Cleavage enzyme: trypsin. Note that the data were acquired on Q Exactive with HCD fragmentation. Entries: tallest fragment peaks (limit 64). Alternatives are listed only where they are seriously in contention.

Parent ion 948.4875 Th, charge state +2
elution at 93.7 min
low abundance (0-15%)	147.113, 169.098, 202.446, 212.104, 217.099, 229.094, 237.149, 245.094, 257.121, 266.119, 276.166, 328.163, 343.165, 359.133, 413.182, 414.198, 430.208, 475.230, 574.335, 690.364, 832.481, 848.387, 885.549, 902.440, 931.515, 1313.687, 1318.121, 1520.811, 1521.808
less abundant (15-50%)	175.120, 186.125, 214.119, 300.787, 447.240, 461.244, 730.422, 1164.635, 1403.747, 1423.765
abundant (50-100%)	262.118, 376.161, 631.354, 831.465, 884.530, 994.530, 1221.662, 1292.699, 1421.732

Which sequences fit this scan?
  FNNVEAGK[Acetyl]YTVGLGQTR: 90%

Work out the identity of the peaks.
175.12 y1 | 186.13 internal NV-28 | 214.12 internal NV | 229.09 internal NN | 245.09 b2-17 | 262.12 b2 | 276.17 y2 | 328.16 internal NNV | 359.13 b3-17 | 376.16 b3 | 414.20 internal NVEA | 461.24 y4 | 475.23 b4 | 574.34 y5 | 631.35 y6 | 730.42 y7 | 831.47 y8 | 902.44 b8 | 994.53 y9 | 1164.64 y10 | 1221.66 y11 | 1292.70 y12 | 1403.75 y13-18 | 1421.73 y13 | 1520.81 y14 | 1521.81 y14 M+1